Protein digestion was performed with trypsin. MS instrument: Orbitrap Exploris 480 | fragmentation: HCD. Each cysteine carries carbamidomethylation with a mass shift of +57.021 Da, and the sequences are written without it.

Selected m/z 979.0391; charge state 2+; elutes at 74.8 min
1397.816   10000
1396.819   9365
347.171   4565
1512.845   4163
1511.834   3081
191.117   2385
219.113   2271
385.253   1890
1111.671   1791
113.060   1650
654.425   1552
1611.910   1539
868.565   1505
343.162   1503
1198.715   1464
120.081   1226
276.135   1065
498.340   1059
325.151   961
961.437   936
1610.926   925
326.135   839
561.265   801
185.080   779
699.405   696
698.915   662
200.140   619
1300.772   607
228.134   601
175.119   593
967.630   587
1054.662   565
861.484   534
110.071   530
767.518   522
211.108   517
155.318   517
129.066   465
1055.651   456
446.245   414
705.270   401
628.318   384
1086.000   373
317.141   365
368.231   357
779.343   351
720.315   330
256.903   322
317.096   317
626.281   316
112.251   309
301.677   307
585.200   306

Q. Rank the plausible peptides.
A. AFQVDPTSGSVTLGVLPLR
Match confidence: 0.99

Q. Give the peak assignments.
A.
- y1 +R, 175.119
- y3 +PL, 385.253
- y4 +L, 498.340
- y6 +GV, 654.425
- y7 +L, 767.518
- y8 +T, 868.565
- y9 +V, 967.630
- y10 +S, 1054.662
- y11 +G, 1111.671
- y12 +S, 1198.715
- y14 +PT, 1396.819
- y14 2+, 698.915
- y15 +D, 1511.834
- y16 +V, 1610.926
- b2 +AF, 219.113
- b3 +Q, 347.171
- b4 +V, 446.245
- b5 +D, 561.265
- y3-NH3, 368.231
- y17-NH3 2+, 861.484
- a2, 191.117
- int QV-CO, 200.140
- int QV, 228.134
- int FQ, 276.135
- int QVD, 343.162
- immonium F, 120.081
- y14 iso1, 1397.816
- y15 iso1, 1512.845

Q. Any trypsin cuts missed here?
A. The peptide contains none.

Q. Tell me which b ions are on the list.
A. b2, b3, b4 and b5.

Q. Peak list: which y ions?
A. y1, y3, y4, y6, y7, y8, y9, y10, y11, y12, y14, y15 and y16.

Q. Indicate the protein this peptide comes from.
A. Cadherin-16 (CDH16, O75309), residues 390 to 408.